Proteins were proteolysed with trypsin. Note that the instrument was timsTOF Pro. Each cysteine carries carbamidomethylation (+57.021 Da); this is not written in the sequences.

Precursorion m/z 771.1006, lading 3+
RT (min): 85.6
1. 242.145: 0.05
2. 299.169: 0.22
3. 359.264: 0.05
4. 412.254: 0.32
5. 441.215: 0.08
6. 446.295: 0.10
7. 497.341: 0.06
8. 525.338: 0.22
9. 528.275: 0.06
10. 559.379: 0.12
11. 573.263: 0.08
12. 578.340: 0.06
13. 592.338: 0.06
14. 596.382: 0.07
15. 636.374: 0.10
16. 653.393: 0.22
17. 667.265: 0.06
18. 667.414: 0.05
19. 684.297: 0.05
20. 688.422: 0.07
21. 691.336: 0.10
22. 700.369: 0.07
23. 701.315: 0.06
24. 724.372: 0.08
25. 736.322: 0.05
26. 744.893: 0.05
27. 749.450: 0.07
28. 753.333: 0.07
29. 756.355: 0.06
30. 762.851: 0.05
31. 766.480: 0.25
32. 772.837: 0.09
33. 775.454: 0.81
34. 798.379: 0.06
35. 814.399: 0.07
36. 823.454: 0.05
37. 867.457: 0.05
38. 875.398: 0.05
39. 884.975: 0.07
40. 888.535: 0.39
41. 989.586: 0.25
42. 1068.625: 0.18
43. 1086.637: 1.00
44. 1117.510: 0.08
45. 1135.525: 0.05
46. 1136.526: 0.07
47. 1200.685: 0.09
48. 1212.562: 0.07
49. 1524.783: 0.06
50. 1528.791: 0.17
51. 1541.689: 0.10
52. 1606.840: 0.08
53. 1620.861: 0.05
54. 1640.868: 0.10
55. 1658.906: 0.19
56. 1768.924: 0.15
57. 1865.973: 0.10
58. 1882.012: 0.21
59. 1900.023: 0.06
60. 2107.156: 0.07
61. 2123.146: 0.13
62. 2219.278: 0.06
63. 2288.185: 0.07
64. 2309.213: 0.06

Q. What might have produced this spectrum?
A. AVQLLQLGSSNNPTISELSIVK - 0.99

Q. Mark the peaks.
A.
299.169 b3
359.264 y3
412.254 b4
446.295 y4
497.341 a5
525.338 b5
559.379 y5
636.374 b6-NH3
653.393 b6
688.422 y6
744.893 y14 2+
749.450 b7-NH3
766.480 b7
775.454 y7
884.975 y17-H2O 2+
888.535 y8
989.586 y9
1068.625 y10-H2O
1086.637 y10
1200.685 y11
1528.791 y15-NH3
1606.840 b16-NH3
1640.868 y16-H2O
1658.906 y16
1768.924 y17-H2O
1865.973 b18
1882.012 y18-H2O
1900.023 y18
2123.146 y20-H2O

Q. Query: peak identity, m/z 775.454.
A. The identity of the m/z 775.454 peak is y7: the last 7 residues (SELSIVK), charge 1+.